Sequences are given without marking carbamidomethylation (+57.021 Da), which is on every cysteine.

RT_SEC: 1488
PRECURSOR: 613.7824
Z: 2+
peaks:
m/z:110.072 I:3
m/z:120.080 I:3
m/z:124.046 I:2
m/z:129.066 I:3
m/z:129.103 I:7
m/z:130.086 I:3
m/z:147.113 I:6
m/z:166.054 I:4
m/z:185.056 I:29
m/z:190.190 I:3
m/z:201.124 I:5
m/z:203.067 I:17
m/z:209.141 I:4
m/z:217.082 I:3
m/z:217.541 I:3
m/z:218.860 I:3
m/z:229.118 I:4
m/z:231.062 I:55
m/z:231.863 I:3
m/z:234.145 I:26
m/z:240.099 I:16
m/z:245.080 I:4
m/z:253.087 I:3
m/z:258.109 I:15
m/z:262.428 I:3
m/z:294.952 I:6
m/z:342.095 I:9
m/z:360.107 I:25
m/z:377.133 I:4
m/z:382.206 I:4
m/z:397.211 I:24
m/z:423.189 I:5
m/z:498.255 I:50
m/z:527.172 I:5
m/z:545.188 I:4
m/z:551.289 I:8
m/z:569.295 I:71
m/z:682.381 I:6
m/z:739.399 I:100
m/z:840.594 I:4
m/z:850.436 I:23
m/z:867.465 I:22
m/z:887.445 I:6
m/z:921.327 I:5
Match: DDEQGLATYSK 0.99
Modified residues: none
Chemical formula: C51H79N13O22
Intensity explained: 83%
Backbone bonds with an ion: 9 of 10
Protein match: Carboxypeptidase D (CPD, O75976)
Position in protein: 683-693
Taxon: Homo sapiens
Residues whose order the peaks leave open: none
Matched peaks:
129.103: y1-H2O
130.086: y1-NH3
147.113: y1
203.067: a2
217.082: DE-CO internal
231.062: b2
234.145: y2
240.099: EQ-H2O internal
245.080: DE internal
258.109: EQ internal
342.095: b3-H2O
360.107: b3
397.211: y3
423.189: ATYS internal
498.255: y4
527.172: b5-H2O
545.188: b5
551.289: y5-H2O
569.295: y5
682.381: y6
739.399: y7
850.436: y8-NH3
867.465: y8

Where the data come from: Biological source: Homo sapiens. Frag. method: HCD.